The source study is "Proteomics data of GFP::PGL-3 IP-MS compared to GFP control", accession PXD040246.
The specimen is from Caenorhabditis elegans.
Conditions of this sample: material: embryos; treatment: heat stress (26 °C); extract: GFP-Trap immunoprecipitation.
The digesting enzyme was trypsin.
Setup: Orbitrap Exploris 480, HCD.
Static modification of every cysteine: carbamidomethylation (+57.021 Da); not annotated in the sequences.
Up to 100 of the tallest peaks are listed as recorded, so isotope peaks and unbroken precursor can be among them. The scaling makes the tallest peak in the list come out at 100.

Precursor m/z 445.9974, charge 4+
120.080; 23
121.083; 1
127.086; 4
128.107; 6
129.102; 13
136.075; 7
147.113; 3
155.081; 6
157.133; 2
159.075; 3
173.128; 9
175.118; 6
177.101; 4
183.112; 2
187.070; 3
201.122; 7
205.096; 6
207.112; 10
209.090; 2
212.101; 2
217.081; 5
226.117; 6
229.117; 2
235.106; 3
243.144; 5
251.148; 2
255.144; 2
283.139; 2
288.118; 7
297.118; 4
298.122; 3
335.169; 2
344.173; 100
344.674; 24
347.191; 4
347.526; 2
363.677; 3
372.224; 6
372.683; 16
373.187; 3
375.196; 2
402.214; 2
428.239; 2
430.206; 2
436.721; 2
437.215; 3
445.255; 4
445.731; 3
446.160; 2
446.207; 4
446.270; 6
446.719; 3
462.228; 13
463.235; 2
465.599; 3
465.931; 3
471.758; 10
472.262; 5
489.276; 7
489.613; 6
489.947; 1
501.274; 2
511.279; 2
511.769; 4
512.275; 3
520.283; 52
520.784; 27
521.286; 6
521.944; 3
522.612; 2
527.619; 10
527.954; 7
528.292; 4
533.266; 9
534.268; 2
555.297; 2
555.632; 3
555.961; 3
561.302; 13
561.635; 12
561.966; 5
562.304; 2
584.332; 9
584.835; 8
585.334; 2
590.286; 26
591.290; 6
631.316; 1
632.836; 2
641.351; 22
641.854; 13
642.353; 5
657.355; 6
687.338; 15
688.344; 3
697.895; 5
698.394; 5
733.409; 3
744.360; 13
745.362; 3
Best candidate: VTDALNKPPTSRPAASR (confidence 99%)
Molecular formula: C75H129N25O25
Share of listed intensity explained: 41%
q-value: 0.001
Protein: Proteasomal ubiquitin receptor ADRM1 homolog (rpn-13, Q09289)
Position in protein: 124-140
Precursor neutral mass: 1779.960 Da
Labelled peaks: a(2) 173.128, y(1) 175.118, b(2)-H2O 183.112, b(2) 201.122, int TDA 288.118, y(10)³⁺ 347.191, y(10)³⁺ M+1 347.526, y(13)³⁺ 465.599, y(13)³⁺ M+1 465.931, y(9)²⁺ 471.758, y(9)²⁺ M+1 472.262, y(14)³⁺ 489.276, y(14)³⁺ M+1 489.613, y(14)³⁺ M+2 489.947, y(5) 501.274, y(10)-H2O²⁺ 511.279, y(10)-NH3²⁺ 511.769, y(10)-NH3²⁺ M+1 512.275, y(10)²⁺ 520.283, y(10)²⁺ M+1 520.784, y(10)²⁺ M+2 521.286, y(15)³⁺ 527.619, y(15)³⁺ M+1 527.954, y(15)³⁺ M+2 528.292, y(16)³⁺ 561.302, y(16)³⁺ M+1 561.635, y(16)³⁺ M+2 561.966, y(16)³⁺ M+3 562.304, y(11)²⁺ 584.332, y(11)²⁺ M+1 584.835, y(11)²⁺ M+2 585.334, y(12)-NH3²⁺ 632.836, y(12)²⁺ 641.351, y(12)²⁺ M+1 641.854, y(12)²⁺ M+2 642.353, y(13)²⁺ 697.895, y(13)²⁺ M+1 698.394, y(14)²⁺ 733.409